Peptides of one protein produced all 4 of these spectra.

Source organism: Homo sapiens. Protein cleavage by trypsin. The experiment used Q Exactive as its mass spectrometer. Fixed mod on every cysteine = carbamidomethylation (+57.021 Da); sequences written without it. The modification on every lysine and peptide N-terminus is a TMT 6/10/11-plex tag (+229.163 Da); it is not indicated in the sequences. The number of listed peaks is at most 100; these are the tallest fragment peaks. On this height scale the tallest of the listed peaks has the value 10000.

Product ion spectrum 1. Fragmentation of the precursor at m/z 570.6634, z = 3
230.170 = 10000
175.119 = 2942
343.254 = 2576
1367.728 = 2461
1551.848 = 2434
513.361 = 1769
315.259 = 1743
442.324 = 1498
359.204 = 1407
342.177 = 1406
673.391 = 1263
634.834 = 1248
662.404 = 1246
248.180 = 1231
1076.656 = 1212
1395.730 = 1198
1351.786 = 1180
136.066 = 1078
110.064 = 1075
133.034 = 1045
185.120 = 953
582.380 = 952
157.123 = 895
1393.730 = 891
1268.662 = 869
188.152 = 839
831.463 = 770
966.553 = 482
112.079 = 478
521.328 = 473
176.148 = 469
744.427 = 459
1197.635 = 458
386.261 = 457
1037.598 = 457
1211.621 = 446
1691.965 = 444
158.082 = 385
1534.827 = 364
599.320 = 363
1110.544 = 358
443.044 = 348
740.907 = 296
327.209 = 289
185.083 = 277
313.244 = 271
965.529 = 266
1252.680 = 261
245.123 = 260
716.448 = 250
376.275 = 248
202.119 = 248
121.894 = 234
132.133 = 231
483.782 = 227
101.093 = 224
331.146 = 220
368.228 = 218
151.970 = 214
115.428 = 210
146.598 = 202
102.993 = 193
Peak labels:
- 175.119: y1+
- 359.204: y3+
- 966.553: y6+
- 483.782: y6++
- 1037.598: y7+
- 1197.635: y8+
- 599.320: y8++
- 1268.662: y9+
- 634.834: y9++
- 1367.728: y10+
- 343.254: b1+
- 442.324: b2+
- 513.361: b3+
- 673.391: b4+
- 744.427: b5+
- 831.463: b6+
- 1351.786: b8+
- 245.123: y2-NH3+
- 342.177: y3-NH3+
- 315.259: a1+
- 331.146: int(VAC)
- 521.328: int(YK)
- 230.170: intact tag
Possible peptides:
#1 IVACASYKPSR - high, 99%

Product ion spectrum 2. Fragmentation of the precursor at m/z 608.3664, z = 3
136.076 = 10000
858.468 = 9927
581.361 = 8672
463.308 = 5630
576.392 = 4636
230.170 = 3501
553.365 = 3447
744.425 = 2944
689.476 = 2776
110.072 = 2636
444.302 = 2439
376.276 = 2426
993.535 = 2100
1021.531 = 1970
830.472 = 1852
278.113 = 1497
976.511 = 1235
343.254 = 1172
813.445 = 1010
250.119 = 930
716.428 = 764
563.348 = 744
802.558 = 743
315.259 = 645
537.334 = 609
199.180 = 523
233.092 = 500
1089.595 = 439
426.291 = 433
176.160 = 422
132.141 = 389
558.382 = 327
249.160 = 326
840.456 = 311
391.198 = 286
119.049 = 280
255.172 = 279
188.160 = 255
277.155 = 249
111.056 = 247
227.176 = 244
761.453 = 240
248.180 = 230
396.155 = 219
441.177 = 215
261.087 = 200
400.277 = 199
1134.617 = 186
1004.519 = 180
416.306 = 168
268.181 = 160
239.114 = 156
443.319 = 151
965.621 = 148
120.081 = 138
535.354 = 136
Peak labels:
- 376.276: y1+
- 463.308: y2+
- 576.392: y3+
- 689.476: y4+
- 802.558: y5+
- 965.621: y6+
- 343.254: b1+
- 444.302: b2+
- 581.361: b3+
- 744.425: b4+
- 858.468: b5+
- 1021.531: b6+
- 1134.617: b7+
- 558.382: y3-H2O+
- 426.291: b2-H2O+
- 563.348: b3-H2O+
- 840.456: b5-H2O+
- 315.259: a1+
- 416.306: a2+
- 553.365: a3+
- 716.428: a4+
- 830.472: a5+
- 993.535: a6+
- 199.180: int(LI-CO)
- 227.176: int(LI)
- 239.114: int(TH)
- 249.160: int(YL-CO)
- 250.119: int(YN-CO)
- 277.155: int(YL)
- 278.113: int(YN)
- 391.198: int(NYL)
- 441.177: int(YNY)
- 110.072: imm H
- 136.076: imm Y
- 230.170: intact tag
Possible peptides:
#1 ITHYNYLILSK - high, 99%

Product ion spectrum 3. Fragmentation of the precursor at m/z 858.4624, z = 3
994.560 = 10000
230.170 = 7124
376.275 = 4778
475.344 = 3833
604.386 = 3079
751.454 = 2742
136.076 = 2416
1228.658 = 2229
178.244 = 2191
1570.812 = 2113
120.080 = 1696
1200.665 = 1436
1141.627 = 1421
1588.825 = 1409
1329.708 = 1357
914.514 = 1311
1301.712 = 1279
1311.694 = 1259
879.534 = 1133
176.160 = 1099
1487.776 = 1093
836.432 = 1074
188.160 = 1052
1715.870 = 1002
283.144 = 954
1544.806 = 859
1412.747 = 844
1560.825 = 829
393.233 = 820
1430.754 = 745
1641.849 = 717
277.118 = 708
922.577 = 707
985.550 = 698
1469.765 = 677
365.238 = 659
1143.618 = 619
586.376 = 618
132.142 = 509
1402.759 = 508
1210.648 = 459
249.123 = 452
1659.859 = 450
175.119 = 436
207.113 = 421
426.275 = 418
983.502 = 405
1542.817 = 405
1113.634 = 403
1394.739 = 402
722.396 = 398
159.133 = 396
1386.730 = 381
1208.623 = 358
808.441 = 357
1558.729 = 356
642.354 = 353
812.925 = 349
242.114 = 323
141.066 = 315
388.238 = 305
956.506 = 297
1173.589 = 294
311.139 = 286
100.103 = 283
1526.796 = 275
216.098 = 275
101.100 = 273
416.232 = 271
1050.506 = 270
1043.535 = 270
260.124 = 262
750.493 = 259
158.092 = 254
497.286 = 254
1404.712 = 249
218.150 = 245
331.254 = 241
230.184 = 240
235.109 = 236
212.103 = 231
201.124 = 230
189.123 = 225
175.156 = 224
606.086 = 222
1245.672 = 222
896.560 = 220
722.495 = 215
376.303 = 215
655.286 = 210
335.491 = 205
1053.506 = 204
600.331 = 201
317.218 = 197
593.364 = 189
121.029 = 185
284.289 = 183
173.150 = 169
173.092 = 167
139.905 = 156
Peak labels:
- 376.275: y1+
- 475.344: y2+
- 604.386: y3+
- 751.454: y4+
- 914.514: y5+
- 985.550: y6+
- 1143.618: y8+
- 393.233: b1+
- 750.493: b2+
- 879.534: b3+
- 994.560: b4+
- 1141.627: b5+
- 1228.658: b6+
- 1329.708: b7+
- 1430.754: b8+
- 1487.776: b9+
- 1588.825: b10+
- 1659.859: b11+
- 586.376: y3-H2O+
- 1210.648: b6-H2O+
- 1311.694: b7-H2O+
- 1412.747: b8-H2O+
- 1469.765: b9-H2O+
- 1570.812: b10-H2O+
- 1641.849: b11-H2O+
- 365.238: a1+
- 722.495: a2+
- 1113.634: a5+
- 1200.665: a6+
- 1301.712: a7+
- 1402.759: a8+
- 1560.825: a10+
- 173.092: int(TA)
- 207.113: int(FS-CO)
- 235.109: int(FS)
- 242.114: int(TTG-H2O)
- 249.123: int(FE-CO)
- 260.124: int(TTG)
- 277.118: int(FE)
- 283.144: int(YF-CO)
- 311.139: int(YF)
- 120.080: imm F
- 136.076: imm Y
- 230.170: intact tag
Possible peptides:
#1 YKEDFSTTGTAYFEVK - high, 99%

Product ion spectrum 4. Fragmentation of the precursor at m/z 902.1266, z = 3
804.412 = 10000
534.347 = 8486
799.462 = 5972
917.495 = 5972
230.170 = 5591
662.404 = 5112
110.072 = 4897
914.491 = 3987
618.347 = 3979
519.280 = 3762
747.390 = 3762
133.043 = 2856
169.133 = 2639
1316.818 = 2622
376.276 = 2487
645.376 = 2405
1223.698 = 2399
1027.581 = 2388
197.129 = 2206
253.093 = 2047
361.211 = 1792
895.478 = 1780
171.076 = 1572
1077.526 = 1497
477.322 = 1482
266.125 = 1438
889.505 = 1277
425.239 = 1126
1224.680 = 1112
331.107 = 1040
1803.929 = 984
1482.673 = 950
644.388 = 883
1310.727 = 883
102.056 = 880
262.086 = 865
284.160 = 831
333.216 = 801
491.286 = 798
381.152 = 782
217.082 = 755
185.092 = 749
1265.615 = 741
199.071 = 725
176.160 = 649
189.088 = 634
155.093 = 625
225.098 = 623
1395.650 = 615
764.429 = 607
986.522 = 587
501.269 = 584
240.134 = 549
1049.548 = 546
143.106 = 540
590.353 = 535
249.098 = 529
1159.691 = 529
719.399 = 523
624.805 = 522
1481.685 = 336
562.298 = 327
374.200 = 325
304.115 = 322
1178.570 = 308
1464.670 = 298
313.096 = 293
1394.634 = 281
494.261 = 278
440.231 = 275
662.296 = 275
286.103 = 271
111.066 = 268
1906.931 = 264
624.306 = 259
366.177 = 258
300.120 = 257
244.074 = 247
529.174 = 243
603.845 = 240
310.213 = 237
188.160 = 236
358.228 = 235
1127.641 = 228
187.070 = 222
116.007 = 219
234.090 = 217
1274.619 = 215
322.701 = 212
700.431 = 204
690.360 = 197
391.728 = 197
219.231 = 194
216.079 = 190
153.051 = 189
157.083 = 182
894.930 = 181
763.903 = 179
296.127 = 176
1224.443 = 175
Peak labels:
- 376.276: y1+
- 477.322: y2+
- 534.347: y3+
- 662.404: y4+
- 799.462: y5+
- 914.491: y6+
- 1027.581: y7+
- 1223.698: y9+
- 1310.727: y10+
- 763.903: y12++
- 361.211: b1+
- 519.280: b3+
- 618.347: b4+
- 747.390: b5+
- 804.412: b6+
- 917.495: b7+
- 1077.526: b8+
- 1178.570: b9+
- 1265.615: b10+
- 1481.685: b12+
- 644.388: y4-H2O+
- 645.376: y4-NH3+
- 322.701: y4-H2O++
- 501.269: b3-H2O+
- 333.216: a1+
- 491.286: a3+
- 590.353: a4+
- 719.399: a5+
- 889.505: a7+
- 169.133: int(PV-CO)
- 171.076: int(TS-H2O)
- 185.092: int(SP)
- 187.070: int(EG)
- 189.088: int(TS)
- 197.129: int(PV)
- 199.071: int(SE-H2O)
- 217.082: int(SE)
- 225.098: int(DH-CO)
- 234.090: int(CT-CO)
- 244.074: int(CT-H2O)
- 253.093: int(DH)
- 262.086: int(CT)
- 266.125: int(HQ)
- 284.160: int(SPV)
- 286.103: int(SES-H2O)
- 304.115: int(SES)
- 310.213: int(PVI)
- 366.177: int(IDH)
- 381.152: int(DHQ)
- 425.239: int(PVID)
- 562.298: int(PVIDH)
- 690.360: int(PVIDHQ)
- 102.056: imm E
- 110.072: imm H
- 133.043: imm C(cam)
- 230.170: intact tag
Possible peptides:
#1 MSAVEGICTSESPVIDHQGTK - high, 99%

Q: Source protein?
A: Complement C5 (C5, P01031).